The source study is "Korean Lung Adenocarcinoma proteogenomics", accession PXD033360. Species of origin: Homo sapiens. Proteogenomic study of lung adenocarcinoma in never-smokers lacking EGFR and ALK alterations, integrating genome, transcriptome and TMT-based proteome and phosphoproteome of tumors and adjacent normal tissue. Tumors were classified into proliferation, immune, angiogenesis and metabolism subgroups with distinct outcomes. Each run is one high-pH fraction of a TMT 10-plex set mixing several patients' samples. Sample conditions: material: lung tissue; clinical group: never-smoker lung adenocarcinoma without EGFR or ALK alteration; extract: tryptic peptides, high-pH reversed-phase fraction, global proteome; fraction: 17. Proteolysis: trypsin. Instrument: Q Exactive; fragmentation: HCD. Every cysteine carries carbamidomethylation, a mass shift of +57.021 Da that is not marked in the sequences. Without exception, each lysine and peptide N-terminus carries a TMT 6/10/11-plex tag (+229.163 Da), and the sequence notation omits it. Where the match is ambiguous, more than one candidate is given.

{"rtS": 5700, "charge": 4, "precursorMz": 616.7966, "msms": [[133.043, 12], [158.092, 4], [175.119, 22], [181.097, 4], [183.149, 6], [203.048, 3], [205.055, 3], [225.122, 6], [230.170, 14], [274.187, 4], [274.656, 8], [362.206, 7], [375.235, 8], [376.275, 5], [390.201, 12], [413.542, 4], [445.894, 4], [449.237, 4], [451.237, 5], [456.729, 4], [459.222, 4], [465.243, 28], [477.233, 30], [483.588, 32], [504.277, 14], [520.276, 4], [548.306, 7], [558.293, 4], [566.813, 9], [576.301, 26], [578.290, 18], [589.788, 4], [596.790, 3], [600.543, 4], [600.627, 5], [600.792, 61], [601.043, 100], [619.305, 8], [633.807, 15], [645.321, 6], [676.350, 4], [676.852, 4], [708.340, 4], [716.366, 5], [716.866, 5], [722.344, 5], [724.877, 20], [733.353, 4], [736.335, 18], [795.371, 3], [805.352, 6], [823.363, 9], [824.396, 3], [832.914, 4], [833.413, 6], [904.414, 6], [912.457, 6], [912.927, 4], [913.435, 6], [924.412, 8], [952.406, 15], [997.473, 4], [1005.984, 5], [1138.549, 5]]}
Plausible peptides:
1) CSVCSEPIM(ox)PEPGRDETVR, probable
PTMs: oxidation on M9
Formula: C97[13C]4H167N28[15N]O36S3
Calculated mass: 2463.1395 Da
Precursor error: +7.2 ppm
Protein: Zyxin (ZYX, Q15942)
Location: 504-522
Protein's organism: Homo sapiens
Measured neutral mass: 2463.157 Da
Residues the ladder does not order: P7-M9, P10-E11, P12-R14
Ions assigned:
133.043,imm(C(cam))
158.092,y1-NH3
175.119,y1
230.170,tag ion
274.187,y2
362.206,a1
375.235,y3
390.201,b1
449.237,a2
456.729,y8-NH3^2+
459.222,b2-H2O
465.243,y8^2+
477.233,b2
504.277,y4
548.306,a3
558.293,b3-H2O
576.301,b3
578.290,y10^2+
600.792,parent-CH4SO^4+
601.043,parent-CH4SO^4+ iso1
619.305,y5
708.340,a4
736.335,b4
795.371,a5
805.352,b5-H2O
823.363,b5
912.457,y8-NH3
924.412,a6
952.406,b6
1138.549,y10-NH3